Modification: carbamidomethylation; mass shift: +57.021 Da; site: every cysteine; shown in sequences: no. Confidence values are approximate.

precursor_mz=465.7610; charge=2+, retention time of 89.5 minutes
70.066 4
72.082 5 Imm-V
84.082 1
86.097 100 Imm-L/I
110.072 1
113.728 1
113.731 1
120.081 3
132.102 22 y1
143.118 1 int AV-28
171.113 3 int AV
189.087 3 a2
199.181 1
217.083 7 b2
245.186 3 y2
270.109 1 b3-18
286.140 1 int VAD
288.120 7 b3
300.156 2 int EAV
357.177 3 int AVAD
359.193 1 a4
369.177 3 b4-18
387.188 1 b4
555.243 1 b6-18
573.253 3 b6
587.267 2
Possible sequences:
1) SEAVADLLL (prob. 0.99)
Modifications: none; Precursor mass error: +0.5 ppm; Share of listed intensity explained: 92%; Bonds covered: 6 of 8; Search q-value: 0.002; Precursor neutral mass: 929.507 Da; Cleavage: one end was not made by the enzyme; Residues the ladder does not order: S1-E2, A5-D6

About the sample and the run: enzyme=trypsin. Source instrument: Q Exactive.